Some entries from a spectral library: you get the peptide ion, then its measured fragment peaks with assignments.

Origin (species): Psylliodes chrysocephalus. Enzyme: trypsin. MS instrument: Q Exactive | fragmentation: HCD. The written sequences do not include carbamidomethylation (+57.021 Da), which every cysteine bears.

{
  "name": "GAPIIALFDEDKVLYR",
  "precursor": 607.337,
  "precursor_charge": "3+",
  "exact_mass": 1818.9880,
  "mz_values": [129.066,129.102,130.065,136.076,147.113,157.133,159.091,175.119,183.149,185.128,197.128,199.181,211.144,215.139,217.134,226.119,227.175,229.117,245.128,260.087,289.163,298.213,305.122,324.228,395.266,402.246,451.267,473.283,486.269,519.268,550.337,560.317,564.652,573.602,592.801,602.311,617.338,629.305,642.304,642.806,649.343,678.430,684.861,687.337,688.374,708.334,717.366,718.353,730.349,730.851,741.404,744.852,789.420,797.945,804.392,818.380,846.414,859.906,922.502,959.497,1037.521,1184.598,1203.614,1297.664],
  "intensity_values": [9,21,9,22,9,16,19,25,100,21,20,23,57,27,11,15,11,9,9,14,10,16,8,14,13,23,14,22,8,11,17,18,30,9,35,24,51,9,12,13,38,12,68,13,27,11,9,9,12,14,99,11,12,24,17,9,14,17,11,9,22,27,16,9],
  "assignment": ["b(2)","","","Imm-Y","","","","y(1)","","","","","","","","b(3)","","","","","","int(IIA)","","int(PII)","int(APII)","","y(3)","","","y(8) 2+","y(4)","","y(14) 3+","","y(9) 2+","","","","","","y(10) 2+","y(5)","y(11) 2+","","","","","","","","y(12) 2+","","","y(13) 2+","","","","","y(7)","","y(8)","y(9)","",""]
}
How sure: 0.99

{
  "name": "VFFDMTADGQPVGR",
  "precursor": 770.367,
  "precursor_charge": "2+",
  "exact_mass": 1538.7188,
  "mz_values": [120.081,129.103,136.076,159.092,175.119,197.129,214.155,219.149,232.140,233.095,235.108,244.165,247.075,247.144,263.103,267.149,285.160,289.132,295.144,306.160,330.111,346.142,348.122,349.191,394.148,394.203,410.170,411.236,428.262,432.229,465.214,477.179,493.210,495.191,507.244,509.240,513.216,541.211,547.255,556.320,564.284,612.284,613.342,624.249,638.295,640.269,697.271,705.778,723.314,728.369,761.311,761.828,799.406,882.439,900.454,1013.472,1031.495,1128.516,1129.504,1146.521,1275.600,1276.574,1293.590,1440.644],
  "intensity_values": [63,9,3,4,7,3,3,100,30,3,3,4,3,80,15,9,7,3,4,3,3,4,3,4,7,7,30,6,69,3,4,6,7,3,3,17,3,3,3,6,7,3,65,3,7,3,5,4,3,46,6,3,62,2,73,3,38,5,3,47,4,3,53,4],
  "assignment": ["Imm-F","","","","y(1)","int(PV)","","a(2)","y(2)","int(MT)","int(FD-CO)","","int(DM)","b(2)","int(FD)","int(FF-CO)","","","int(FF)","","int(DMT-H2O)","","int(DMT)","","","","int(FFD)","y(4)-NH3","y(4)","","","","","int(FDMT)","y(10)-H2O 2+","b(4)","","int(FFDM)","","y(5)","","","y(6)","","y(12)-H2O 2+","","","","b(6)-H2O","y(7)","","","y(8)","y(9)-H2O","y(9)","","y(10)","y(11)-H2O","y(11)-NH3","y(11)","","y(12)-NH3","y(12)",""]
}
How sure: 0.99

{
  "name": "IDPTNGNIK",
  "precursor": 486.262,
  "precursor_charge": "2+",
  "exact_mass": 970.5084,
  "mz_values": [70.066,72.081,84.045,84.081,86.097,86.103,89.071,101.071,102.055,110.072,112.087,120.081,129.102,130.086,133.043,136.075,147.113,171.112,171.150,172.108,173.129,175.119,183.077,183.113,183.149,186.123,199.107,199.143,199.179,200.103,200.139,201.104,201.124,217.130,226.118,229.118,237.124,260.196,307.186,360.133,363.199,372.206,378.197,378.691,386.708,387.202,403.228,429.721,442.224,451.271,464.711,469.229,516.320,545.303,597.292,613.368,645.344,646.354,660.347,712.362,743.403,756.373,773.400,858.422],
  "intensity_values": [26,18,3,16,57,3,14,6,2,5,2,3,31,8,10,9,15,7,18,2,13,11,16,12,6,2,7,7,2,35,3,2,29,3,2,28,2,6,7,12,3,100,7,6,2,14,3,2,3,2,2,2,2,14,2,39,3,16,2,3,24,2,35,5],
  "assignment": ["Imm-P","","","Imm-K-NH3","Imm-L/I","","","","","","","","y(1)-H2O","y(1)-NH3","","","y(1)","int(PT-CO)","","","","","","","","","int(PT)","","","","","","a(2)","","","b(2)","","y(2)","","","y(7)-H2O 2+","y(7) 2+","","","","","","y(8) 2+","","","","","","y(5)","","","","y(6)","","","y(7)","","","y(8)"]
}
How sure: 0.99